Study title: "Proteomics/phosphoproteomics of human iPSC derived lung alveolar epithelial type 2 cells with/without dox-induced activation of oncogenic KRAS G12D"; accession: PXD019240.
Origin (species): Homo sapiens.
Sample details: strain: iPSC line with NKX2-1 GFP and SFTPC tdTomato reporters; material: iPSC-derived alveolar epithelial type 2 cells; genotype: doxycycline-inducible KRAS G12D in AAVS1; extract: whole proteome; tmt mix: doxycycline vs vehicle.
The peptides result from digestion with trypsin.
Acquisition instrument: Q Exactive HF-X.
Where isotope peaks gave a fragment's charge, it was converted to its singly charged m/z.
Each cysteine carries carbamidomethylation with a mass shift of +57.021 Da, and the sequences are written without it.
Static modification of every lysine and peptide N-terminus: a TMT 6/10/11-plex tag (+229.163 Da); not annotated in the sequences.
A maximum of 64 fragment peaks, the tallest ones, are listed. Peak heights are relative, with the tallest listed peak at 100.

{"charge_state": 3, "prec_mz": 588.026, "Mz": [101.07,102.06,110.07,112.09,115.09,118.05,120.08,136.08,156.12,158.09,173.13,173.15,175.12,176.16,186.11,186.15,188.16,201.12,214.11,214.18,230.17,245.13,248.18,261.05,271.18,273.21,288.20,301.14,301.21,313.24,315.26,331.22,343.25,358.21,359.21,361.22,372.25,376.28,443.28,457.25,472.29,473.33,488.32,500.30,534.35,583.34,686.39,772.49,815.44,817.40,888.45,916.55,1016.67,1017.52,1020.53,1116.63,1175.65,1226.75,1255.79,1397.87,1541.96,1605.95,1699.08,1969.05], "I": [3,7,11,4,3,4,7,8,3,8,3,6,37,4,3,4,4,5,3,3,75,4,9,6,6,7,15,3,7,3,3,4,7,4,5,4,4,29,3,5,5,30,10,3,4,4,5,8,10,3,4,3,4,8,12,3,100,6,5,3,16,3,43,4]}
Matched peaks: 230.17: tag ion; 273.21: a1; 301.21: b1; 372.25: b2; 376.28: y1; 443.28: b3; 473.33: y2; 500.30: b4; 583.34: b5-CH4SO; 1016.67: y4; 1255.79: y7-CH4SO; 1397.87: y9-CH4SO
Ranking:
  AAAGM(+15.99)VWKPK	very likely
Molecular formula: C73[13C]12H139N16[15N]3O18S | Calculated monoisotopic mass: 1761.0580 Da | Intensity explained: 28% | Observed mass: 1761.056 Da | Order not shown by the fragments: M5-V6, W7-K8